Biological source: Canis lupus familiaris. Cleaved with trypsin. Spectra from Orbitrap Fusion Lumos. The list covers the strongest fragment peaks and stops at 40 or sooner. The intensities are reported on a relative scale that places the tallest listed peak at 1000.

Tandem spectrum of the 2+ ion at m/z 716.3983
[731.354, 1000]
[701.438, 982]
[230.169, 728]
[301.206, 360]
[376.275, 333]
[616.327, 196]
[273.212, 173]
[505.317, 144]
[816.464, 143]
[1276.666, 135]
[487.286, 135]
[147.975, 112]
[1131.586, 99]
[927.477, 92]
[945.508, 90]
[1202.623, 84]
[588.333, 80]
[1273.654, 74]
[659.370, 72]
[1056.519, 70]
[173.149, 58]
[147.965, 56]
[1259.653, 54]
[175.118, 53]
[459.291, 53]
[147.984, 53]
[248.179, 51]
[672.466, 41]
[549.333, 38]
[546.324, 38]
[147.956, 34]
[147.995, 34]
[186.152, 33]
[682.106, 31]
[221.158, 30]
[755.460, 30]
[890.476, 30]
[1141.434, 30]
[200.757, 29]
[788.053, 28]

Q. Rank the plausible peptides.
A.
* (tmt)-AWEDPVEK(tmt) | 0.99

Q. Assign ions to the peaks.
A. 376.275 = y1+ | 505.317 = y2+ | 701.438 = y4+ | 816.464 = y5+ | 945.508 = y6+ | 1131.586 = y7+ | 301.206 = b1+ | 487.286 = b2+ | 616.327 = b3+ | 731.354 = b4+ | 927.477 = b6+ | 1056.519 = b7+ | 273.212 = a1+ | 459.291 = a2+ | 588.333 = a3+ | 230.169 = cleaved tag

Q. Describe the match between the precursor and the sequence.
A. The theoretical m/z is 716.3978, which gives an error of +0.6 ppm.

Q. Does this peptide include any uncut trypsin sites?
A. Zero.